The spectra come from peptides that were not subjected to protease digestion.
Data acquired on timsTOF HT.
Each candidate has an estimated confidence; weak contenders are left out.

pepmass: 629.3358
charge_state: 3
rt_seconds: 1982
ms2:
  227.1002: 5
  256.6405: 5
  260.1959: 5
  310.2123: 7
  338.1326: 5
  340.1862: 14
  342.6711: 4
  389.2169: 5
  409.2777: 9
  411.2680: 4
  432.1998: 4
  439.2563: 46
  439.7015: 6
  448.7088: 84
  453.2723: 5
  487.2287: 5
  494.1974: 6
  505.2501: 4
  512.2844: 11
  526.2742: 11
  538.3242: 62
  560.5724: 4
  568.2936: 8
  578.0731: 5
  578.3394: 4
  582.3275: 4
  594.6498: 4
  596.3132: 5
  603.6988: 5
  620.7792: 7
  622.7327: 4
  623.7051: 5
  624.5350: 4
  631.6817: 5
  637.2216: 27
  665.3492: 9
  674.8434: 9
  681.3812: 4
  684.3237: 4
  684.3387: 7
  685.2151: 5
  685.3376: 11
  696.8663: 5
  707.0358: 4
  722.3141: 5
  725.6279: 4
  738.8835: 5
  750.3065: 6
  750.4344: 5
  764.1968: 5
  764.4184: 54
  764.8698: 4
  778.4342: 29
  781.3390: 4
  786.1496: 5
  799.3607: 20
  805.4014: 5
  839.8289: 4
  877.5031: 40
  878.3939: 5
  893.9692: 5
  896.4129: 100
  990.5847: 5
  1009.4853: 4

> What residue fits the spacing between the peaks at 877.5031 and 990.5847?
Observed difference: 113.0816. Matching residue: leucine or isoleucine (L/I). Residue mass: 113.0841.

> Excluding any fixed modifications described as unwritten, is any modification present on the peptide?
No, none to report.

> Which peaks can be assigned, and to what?
y8: 896.4129
y8 2+: 448.7088
b5: 538.3242
b7: 764.4184
internal PIVE: 439.2563
b8: 877.5031
internal PDGDHD: 637.2216
y7: 799.3607
internal PEI: 340.1862
y4: 512.2844
y12 2+: 674.8434
b4: 409.2777
internal PIVEPE: 665.3492
b3: 310.2123
y8-H2O 2+: 439.7015
y8-H2O: 878.3939
y2: 260.1959
y16 2+: 893.9692
internal PEIL: 453.2723
internal EP: 227.1002
b9: 990.5847
y16 3+: 596.3132
y4 2+: 256.6405
y9: 1009.4853
y7-H2O: 781.3390
y6 2+: 342.6711
y6: 684.3237
y9 2+: 505.2501

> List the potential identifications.
VPIVEPEILPDGDHDLK (99%)